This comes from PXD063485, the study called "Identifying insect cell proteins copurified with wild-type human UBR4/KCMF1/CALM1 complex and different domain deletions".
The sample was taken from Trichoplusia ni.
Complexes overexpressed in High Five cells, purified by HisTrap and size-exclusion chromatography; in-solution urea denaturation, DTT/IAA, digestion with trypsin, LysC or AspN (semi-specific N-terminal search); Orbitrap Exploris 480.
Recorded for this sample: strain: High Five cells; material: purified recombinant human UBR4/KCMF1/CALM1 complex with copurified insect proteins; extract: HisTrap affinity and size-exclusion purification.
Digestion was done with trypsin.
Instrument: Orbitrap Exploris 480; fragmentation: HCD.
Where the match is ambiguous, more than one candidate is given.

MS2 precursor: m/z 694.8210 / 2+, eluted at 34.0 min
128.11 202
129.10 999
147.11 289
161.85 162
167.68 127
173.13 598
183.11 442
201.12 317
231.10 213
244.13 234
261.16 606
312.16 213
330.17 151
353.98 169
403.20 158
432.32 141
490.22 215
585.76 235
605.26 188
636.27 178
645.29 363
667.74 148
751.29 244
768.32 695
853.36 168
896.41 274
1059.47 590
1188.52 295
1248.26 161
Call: VTEYKYDNDNK
Confidence in the match: very high
Mods: none | Calculated mass: 1387.6256 Da | Explained intensity: 82% | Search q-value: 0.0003 | Protein match: Eukaryotic translation initiation factor 3 subunit G (LOC113494963, A0A7E5VLY5) | Organism: Trichoplusia ni | Neutral mass: 1387.627 Da | Peptide ends: one end was not made by the enzyme | Residues whose order the peaks leave open: N8-D9
Peak identities: 129.10 = y1-H2O | 147.11 = y1 | 173.13 = a2 | 183.11 = b2-H2O | 201.12 = b2 | 231.10 = internal TE | 244.13 = y2-NH3 | 261.16 = y2 | 312.16 = b3-H2O | 330.17 = b3 | 490.22 = y4 | 585.76 = y9-H2O^2 | 605.26 = y5 | 645.29 = y10^2 | 751.29 = y6-NH3 | 768.32 = y6 | 896.41 = y7 | 1059.47 = y8 | 1188.52 = y9